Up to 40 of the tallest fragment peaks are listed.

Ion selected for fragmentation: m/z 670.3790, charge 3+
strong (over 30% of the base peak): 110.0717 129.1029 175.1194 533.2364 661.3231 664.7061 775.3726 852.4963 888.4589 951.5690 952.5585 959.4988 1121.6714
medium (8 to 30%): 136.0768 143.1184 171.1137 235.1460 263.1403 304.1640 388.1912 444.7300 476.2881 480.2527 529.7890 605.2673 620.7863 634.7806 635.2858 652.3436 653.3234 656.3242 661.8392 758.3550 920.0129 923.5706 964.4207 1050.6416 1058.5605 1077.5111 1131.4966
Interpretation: GIVLREPSVVAINKENS[Formyl]R [0.85]; or another sequence or form [0.15]
Precursor error: +4.3 ppm
Intensity explained: 63%
Bonds covered: 9 of 17
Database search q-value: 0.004
Source protein: Cell shape-determining protein MreB (mreB, A0A6N7ITT3)
Position in protein: 25-42
Explained peaks: y1 at 175.1194, y4 at 533.2364, y5 at 661.3231, y6 at 775.3726, y6++ at 388.1912, y7 at 888.4589, y7++ at 444.7300, y8 at 959.4988, y8++ at 480.2527, y9 at 1058.5605, y9++ at 529.7890, y16++ at 920.0129, b2 at 171.1137, b8 at 852.4963, b9 at 951.5690, b9++ at 476.2881, b10 at 1050.6416, b11 at 1121.6714, y6-NH3 at 758.3550, a2 at 143.1184, a9 at 923.5706, p-NH3+++ at 664.7061

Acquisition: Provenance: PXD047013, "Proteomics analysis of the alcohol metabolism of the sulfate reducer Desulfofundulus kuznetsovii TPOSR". The origin of the sample is Desulfofundulus sp. TPOSR. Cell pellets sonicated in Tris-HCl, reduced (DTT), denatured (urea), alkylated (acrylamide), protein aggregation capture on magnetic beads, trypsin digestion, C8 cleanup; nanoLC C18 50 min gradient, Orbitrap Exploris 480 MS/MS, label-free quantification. Conditions of this sample: strain: TPOSR (DSM 110707); genome: GCF_011393055.1; material: cells; treatment: lactate (20 mM) as electron donor; time: mid-exponential phase. Cleaved with trypsin. These are HCD spectra acquired on Orbitrap Exploris 480.